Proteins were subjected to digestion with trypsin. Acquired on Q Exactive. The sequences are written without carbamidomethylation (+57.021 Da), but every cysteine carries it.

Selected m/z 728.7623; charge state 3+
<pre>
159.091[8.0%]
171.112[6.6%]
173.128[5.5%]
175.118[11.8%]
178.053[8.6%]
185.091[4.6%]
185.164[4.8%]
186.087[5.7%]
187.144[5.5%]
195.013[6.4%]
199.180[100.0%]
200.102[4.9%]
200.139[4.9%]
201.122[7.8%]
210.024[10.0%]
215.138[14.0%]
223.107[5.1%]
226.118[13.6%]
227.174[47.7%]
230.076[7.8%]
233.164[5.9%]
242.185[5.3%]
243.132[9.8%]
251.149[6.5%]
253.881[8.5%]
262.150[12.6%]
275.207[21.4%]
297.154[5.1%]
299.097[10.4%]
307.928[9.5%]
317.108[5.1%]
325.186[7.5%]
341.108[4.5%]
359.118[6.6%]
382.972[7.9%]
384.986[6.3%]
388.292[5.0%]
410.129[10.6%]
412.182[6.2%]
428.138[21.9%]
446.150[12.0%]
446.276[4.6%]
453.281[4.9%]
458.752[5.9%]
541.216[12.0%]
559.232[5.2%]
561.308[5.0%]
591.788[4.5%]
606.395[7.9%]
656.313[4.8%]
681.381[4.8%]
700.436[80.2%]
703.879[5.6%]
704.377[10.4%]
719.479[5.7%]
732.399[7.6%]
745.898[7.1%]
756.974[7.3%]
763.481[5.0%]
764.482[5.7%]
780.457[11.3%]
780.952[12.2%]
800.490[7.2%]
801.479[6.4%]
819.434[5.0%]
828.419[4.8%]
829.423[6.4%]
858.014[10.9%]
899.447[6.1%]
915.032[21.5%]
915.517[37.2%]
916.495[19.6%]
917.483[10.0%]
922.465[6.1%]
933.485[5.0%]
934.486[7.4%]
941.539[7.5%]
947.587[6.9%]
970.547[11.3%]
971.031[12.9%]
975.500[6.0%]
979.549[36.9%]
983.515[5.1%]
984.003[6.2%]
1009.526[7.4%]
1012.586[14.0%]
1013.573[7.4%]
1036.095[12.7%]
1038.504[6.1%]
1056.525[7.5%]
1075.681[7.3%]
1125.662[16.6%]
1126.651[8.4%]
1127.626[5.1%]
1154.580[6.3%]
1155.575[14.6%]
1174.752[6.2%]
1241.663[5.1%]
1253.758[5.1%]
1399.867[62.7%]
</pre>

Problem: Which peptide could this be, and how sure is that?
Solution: ILEDNSIPQVKDIIFAIKK (99%)

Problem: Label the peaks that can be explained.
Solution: int SI-CO (173.128), a2 (199.180), int SI (201.122), int LE-CO (215.138), int PQ (226.118), b2 (227.174), int DN (230.076), int IK (242.185), int LE (243.132), y2 (275.207), int DNS-H2O (299.097), int DNS (317.108), int PQV (325.186), int EDN-H2O (341.108), int EDN (359.118), y3 (388.292), int EDNS (446.150), int PQVK (453.281), y5 (606.395), y12(2+) (700.436), y6 (719.479), y13(2+) (756.974), y14(2+) (800.490), y16(2+) (915.032), y8 (947.587), y17-H2O(2+) (970.547), y17-NH3(2+) (971.031), y17(2+) (979.549), y18(2+) (1036.095), y9 (1075.681), y10 (1174.752), y12 (1399.867)